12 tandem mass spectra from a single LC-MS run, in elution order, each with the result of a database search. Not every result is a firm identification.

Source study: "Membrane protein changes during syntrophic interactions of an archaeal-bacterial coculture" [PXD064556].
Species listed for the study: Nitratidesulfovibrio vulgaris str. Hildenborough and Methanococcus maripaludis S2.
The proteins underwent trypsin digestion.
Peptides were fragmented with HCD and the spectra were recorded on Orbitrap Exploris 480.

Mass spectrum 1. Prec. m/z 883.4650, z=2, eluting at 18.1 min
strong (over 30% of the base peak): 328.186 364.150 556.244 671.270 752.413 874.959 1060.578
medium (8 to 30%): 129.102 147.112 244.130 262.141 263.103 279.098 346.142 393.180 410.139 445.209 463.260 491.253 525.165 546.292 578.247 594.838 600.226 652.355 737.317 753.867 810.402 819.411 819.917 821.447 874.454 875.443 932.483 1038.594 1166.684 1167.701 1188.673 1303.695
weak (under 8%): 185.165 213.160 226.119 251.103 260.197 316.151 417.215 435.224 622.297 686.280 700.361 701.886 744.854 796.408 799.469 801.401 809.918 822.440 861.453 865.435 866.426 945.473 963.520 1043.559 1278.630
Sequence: no reliable match

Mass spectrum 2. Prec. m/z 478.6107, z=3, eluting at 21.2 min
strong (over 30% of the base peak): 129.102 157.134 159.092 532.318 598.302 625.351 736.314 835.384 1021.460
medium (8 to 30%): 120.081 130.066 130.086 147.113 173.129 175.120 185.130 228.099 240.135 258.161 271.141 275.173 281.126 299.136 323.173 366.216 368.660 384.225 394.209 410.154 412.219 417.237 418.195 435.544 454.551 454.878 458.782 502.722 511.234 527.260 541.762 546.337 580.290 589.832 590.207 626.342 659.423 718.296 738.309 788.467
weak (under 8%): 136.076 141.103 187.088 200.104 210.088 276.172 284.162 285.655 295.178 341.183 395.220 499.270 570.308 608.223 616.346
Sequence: AIADFKELTAGK(me)R - high, 85%
Labelled peaks:
m/z 120.081: Imm-F
m/z 157.134: a2
m/z 175.120: y1
m/z 185.130: b2
m/z 417.237: y11 3+
m/z 458.782: y8 2+
m/z 532.318: y9 2+
m/z 546.337: y5
m/z 589.832: y10 2+
m/z 616.346: y11-H2O 2+
m/z 625.351: y11 2+
m/z 659.423: y6
m/z 788.467: y7

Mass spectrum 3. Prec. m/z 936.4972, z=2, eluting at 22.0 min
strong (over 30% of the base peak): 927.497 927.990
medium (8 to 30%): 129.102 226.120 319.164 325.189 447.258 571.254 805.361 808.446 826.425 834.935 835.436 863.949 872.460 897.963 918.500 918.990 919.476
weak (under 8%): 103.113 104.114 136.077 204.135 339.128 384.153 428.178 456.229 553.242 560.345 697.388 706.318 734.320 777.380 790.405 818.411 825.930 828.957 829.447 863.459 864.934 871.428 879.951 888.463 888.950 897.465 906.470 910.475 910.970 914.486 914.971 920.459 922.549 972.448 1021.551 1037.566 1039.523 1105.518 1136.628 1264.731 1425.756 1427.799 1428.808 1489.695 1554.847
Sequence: QSGTAYKVDVQLLKDGK + a sodium ion in place of a proton (+21.982 Da) (site open) - high, 90%
Labelled peaks:
m/z 129.102: y1-H2O
m/z 136.077: Imm-Y
m/z 204.135: y2
m/z 319.164: y3
m/z 428.178: b5-NH3
m/z 447.258: y4
m/z 560.345: y5
m/z 818.411: b8-NH3
m/z 825.930: b15-H2O 2+
m/z 826.425: b15-NH3 2+
m/z 828.957: y15 2+
m/z 834.935: b15 2+
m/z 835.436: b8
m/z 863.459: b16 2+
m/z 863.949: y16-NH3 2+
m/z 872.460: y16 2+
m/z 927.497: parent-H2O 2+
m/z 927.990: parent-NH3 2+
m/z 972.448: b9
m/z 1037.566: y9
m/z 1136.628: y10
m/z 1264.731: y11
m/z 1425.756: b13
m/z 1427.799: y12
m/z 1428.808: y12 isotope

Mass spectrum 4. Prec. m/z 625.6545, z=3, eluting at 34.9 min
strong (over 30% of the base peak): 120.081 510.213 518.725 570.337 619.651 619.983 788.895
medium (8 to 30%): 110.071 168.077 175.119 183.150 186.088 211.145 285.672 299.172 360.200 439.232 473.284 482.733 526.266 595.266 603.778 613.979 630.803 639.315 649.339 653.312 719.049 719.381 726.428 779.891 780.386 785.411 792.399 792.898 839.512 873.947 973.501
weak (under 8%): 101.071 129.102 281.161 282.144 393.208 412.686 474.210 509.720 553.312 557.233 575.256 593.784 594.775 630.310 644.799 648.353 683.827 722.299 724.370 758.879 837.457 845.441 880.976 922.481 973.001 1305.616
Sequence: QGIPLYNPDIGVPLGQR with a calcium ion in place of two protons (+37.947 Da) (unlocalised) - high, 90%
Labelled peaks:
m/z 101.071: a1
m/z 168.077: b2-H2O
m/z 175.119: y1
m/z 183.150: internal-IP-CO
m/z 186.088: b2
m/z 211.145: internal-IP
m/z 281.161: b3-H2O
m/z 282.144: b3-NH3
m/z 285.672: y5 2+
m/z 299.172: b3
m/z 360.200: y3
m/z 473.284: y4
m/z 526.266: y14 3+
m/z 553.312: y5-NH3
m/z 570.337: y5
m/z 593.784: y11-NH3 2+
m/z 619.651: parent-H2O 3+
m/z 619.983: parent-NH3 3+
m/z 683.827: y12 2+
m/z 726.428: y7
m/z 779.891: y14-H2O 2+
m/z 780.386: y14-NH3 2+
m/z 788.895: y14 2+
m/z 839.512: y8
m/z 845.441: y15 2+
m/z 873.947: y16 2+
m/z 1305.616: b12

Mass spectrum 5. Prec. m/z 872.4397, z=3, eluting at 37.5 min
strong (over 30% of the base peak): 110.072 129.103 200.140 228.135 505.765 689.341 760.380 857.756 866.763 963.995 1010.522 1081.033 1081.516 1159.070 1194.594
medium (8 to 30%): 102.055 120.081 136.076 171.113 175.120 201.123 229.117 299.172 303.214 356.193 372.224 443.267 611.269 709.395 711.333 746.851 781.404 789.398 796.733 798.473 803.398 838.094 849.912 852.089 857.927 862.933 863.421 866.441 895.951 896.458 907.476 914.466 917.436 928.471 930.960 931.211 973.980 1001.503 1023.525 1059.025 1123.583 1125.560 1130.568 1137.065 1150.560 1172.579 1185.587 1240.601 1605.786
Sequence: NLAGVDVITANDLSAIHIAPGTMAGR and a potassium ion in place of a proton (+37.956 Da), position not fixed by the fragments - low, 40%
Labelled peaks:
m/z 110.072: Imm-H
m/z 175.120: y1
m/z 200.140: a2
m/z 201.123: internal-LS
m/z 228.135: b2
m/z 299.172: b3
m/z 356.193: b4
m/z 505.765: y10 2+
m/z 689.341: y7
m/z 760.380: y8
m/z 796.733: y24 3+
m/z 862.933: b17-H2O 2+
m/z 863.421: b17-NH3 2+
m/z 866.441: parent-H2O 3+
m/z 866.763: parent-NH3 3+
m/z 917.436: y18 2+
m/z 928.471: b18 2+
m/z 963.995: b19 2+
m/z 973.980: y19 2+
m/z 1010.522: y10
m/z 1023.525: y20 2+
m/z 1081.033: y21 2+
m/z 1130.568: y22 2+
m/z 1150.560: y23-NH3 2+
m/z 1159.070: y23 2+
m/z 1185.587: y24-H2O 2+
m/z 1194.594: y24 2+
m/z 1605.786: b16

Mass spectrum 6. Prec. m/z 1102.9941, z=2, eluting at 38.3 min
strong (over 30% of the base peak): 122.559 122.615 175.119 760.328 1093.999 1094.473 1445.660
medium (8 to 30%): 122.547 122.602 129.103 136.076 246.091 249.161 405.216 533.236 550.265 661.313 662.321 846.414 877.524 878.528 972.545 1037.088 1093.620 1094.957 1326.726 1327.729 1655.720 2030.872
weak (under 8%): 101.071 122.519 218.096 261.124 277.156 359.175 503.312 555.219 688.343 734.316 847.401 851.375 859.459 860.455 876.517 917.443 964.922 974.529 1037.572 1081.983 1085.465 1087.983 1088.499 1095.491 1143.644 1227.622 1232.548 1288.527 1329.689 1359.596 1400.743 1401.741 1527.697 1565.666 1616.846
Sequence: YIQFADSMYFAPAQPYDR with a sodium ion in place of a proton (+21.982 Da); the site is not settled - low, 40%
Labelled peaks:
m/z 101.071: Imm-Q
m/z 136.076: Imm-Y
m/z 175.119: y1
m/z 249.161: a2
m/z 261.124: internal-PY
m/z 277.156: b2
m/z 405.216: b3
m/z 533.236: y4-NH3
m/z 550.265: y4
m/z 760.328: b6
m/z 846.414: y7
m/z 917.443: y8
m/z 964.922: y16 2+
m/z 1093.999: parent-H2O 2+
m/z 1094.473: parent-NH3 2+
m/z 1288.527: b10
m/z 1359.596: b11
m/z 1445.660: y12
m/z 1655.720: b14
m/z 2030.872: b17

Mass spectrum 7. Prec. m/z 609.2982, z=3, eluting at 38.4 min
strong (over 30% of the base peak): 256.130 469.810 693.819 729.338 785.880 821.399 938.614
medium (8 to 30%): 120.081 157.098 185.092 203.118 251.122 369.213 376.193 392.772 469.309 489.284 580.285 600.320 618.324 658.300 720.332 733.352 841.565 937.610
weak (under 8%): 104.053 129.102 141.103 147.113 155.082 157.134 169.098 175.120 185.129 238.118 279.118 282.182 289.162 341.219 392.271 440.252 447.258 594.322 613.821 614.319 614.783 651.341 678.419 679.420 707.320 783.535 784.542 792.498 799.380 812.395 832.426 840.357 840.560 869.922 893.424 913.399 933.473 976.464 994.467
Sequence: no reliable match

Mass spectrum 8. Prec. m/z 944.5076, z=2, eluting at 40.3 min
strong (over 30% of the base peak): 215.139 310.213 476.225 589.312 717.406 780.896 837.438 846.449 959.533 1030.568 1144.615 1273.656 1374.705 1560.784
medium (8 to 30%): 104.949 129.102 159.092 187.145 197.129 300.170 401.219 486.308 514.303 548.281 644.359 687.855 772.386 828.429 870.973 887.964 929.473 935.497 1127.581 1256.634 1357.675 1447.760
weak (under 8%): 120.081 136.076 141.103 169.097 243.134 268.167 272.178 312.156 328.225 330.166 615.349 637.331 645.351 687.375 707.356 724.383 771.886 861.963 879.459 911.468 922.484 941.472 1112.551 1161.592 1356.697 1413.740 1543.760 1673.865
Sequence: LTLWTENAIEKIN(-nh3)GRF - moderate, 70%
Labelled peaks:
m/z 120.081: Imm-F
m/z 159.092: Imm-W
m/z 187.145: a2
m/z 197.129: b2-H2O
m/z 215.139: b2
m/z 243.134: internal-IE
m/z 272.178: internal-LW-CO
m/z 300.170: internal-LW
m/z 310.213: b3-H2O
m/z 328.225: b3
m/z 401.219: internal-TLW
m/z 476.225: y4
m/z 486.308: a4
m/z 514.303: b4
m/z 589.312: y5
m/z 615.349: b5
m/z 637.331: y11 2+
m/z 687.855: y12 2+
m/z 717.406: y6
m/z 771.886: y13-H2O 2+
m/z 772.386: y13-NH3 2+
m/z 780.896: y13 2+
m/z 837.438: y14 2+
m/z 846.449: y7
m/z 861.963: b15 2+
m/z 887.964: y15 2+
m/z 911.468: b8-H2O
m/z 929.473: b8
m/z 935.497: parent-H2O 2+
m/z 959.533: y8
m/z 1030.568: y9
m/z 1127.581: y10-NH3
m/z 1144.615: y10
m/z 1256.634: y11-NH3
m/z 1273.656: y11
m/z 1356.697: y12-H2O
m/z 1357.675: y12-NH3
m/z 1374.705: y12
m/z 1543.760: y13-NH3
m/z 1560.784: y13
m/z 1673.865: y14

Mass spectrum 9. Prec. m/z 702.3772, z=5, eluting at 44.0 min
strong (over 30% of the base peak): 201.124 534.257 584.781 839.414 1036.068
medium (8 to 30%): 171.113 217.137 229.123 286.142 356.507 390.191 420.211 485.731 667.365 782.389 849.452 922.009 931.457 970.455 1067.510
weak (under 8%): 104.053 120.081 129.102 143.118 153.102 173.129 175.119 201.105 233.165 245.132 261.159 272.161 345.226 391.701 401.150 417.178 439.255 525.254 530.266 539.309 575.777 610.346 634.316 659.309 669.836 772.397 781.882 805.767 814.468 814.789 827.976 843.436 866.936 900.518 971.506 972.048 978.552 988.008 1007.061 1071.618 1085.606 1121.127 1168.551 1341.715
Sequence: DIGMLELAEKAGIKYPLIDVAVTPMGN(deam)GAGHAVR - very high, 99%
Labelled peaks:
m/z 104.053: Imm-M
m/z 143.118: internal-IG-CO
m/z 171.113: internal-IG
m/z 175.119: y1
m/z 201.124: a2
m/z 217.137: internal-ML-CO
m/z 245.132: internal-ML
m/z 272.161: internal-AVT
m/z 286.142: b3
m/z 345.226: y3
m/z 356.507: y11 3+
m/z 390.191: y12 3+
m/z 391.701: y8 2+
m/z 401.150: internal-PMGN(deam)
m/z 417.178: b4
m/z 420.211: y9 2+
m/z 439.255: internal-PLID
m/z 485.731: y10 2+
m/z 530.266: b5
m/z 534.257: y11 2+
m/z 539.309: y5
m/z 575.777: y12-H2O 2+
m/z 584.781: y12 2+
m/z 610.346: y6
m/z 634.316: y13 2+
m/z 659.309: b6
m/z 667.365: y7
m/z 669.836: y14 2+
m/z 772.397: b7
m/z 782.389: y8
m/z 839.414: y9
m/z 843.436: b8
m/z 922.009: b17 2+
m/z 970.455: y10
m/z 978.552: b18 2+
m/z 1036.068: b19 2+
m/z 1067.510: y11
m/z 1085.606: b20 2+
m/z 1121.127: b21 2+
m/z 1168.551: y12
m/z 1341.715: b13

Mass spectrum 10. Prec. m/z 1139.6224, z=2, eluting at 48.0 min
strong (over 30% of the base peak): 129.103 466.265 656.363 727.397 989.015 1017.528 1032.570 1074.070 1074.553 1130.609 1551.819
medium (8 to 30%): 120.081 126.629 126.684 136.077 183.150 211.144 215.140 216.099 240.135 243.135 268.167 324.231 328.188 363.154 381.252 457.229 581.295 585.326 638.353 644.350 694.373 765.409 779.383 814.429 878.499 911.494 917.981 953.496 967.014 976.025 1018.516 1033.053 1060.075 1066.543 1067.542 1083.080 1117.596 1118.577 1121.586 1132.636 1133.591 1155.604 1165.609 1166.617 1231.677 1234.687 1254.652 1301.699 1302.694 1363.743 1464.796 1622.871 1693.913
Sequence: VDLEKAASTEEVKLALDAAGLL with a sodium ion in place of a proton (+21.982 Da) (unlocalised) - high, 90%
Labelled peaks:
m/z 215.140: internal-LE-CO
m/z 243.135: internal-LE
m/z 328.188: b3
m/z 457.229: b4
m/z 581.295: y6
m/z 585.326: b5
m/z 638.353: b6-H2O
m/z 656.363: b6
m/z 694.373: y7
m/z 727.397: b7
m/z 765.409: y8
m/z 814.429: b8
m/z 878.499: y9
m/z 911.494: y18 2+
m/z 917.981: b17 2+
m/z 953.496: b18 2+
m/z 967.014: y19-H2O 2+
m/z 976.025: y19 2+
m/z 989.015: b19 2+
m/z 1017.528: b20 2+
m/z 1032.570: y20 2+
m/z 1074.070: b21 2+
m/z 1130.609: parent-H2O 2+
m/z 1234.687: y12
m/z 1363.743: y13
m/z 1464.796: y14
m/z 1551.819: y15
m/z 1622.871: y16
m/z 1693.913: y17

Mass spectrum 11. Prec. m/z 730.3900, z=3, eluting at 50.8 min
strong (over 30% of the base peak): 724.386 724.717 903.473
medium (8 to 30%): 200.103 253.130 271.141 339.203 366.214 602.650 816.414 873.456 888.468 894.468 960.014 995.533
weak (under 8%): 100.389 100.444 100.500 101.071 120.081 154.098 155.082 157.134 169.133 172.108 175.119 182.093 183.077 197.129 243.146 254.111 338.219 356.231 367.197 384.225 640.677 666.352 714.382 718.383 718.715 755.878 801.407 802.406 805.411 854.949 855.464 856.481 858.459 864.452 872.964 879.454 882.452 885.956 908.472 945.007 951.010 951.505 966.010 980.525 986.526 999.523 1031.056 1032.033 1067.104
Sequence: no reliable match

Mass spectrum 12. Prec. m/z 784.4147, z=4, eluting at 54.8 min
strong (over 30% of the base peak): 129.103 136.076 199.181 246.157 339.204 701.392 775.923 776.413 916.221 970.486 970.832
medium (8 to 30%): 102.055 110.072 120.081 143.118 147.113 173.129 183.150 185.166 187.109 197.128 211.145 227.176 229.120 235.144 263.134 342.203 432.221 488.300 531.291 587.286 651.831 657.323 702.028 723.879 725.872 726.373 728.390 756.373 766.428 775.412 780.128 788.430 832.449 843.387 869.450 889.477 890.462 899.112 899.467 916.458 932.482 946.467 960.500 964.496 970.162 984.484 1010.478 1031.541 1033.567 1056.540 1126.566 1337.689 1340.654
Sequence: LIDVSSIEKIFQIDDHIVAATSGLVADAR + a potassium ion in place of a proton (+37.956 Da) (site open) - low, 40%
Labelled peaks:
m/z 110.072: Imm-H
m/z 120.081: Imm-F
m/z 199.181: a2
m/z 227.176: b2
m/z 246.157: y2
m/z 342.203: b3
m/z 432.221: y4
m/z 531.291: y5
m/z 701.392: y7
m/z 702.028: b18 3+
m/z 788.430: y8
m/z 889.477: y9
m/z 946.467: b16 2+
m/z 960.500: y10
m/z 970.162: y27 3+
m/z 1031.541: y11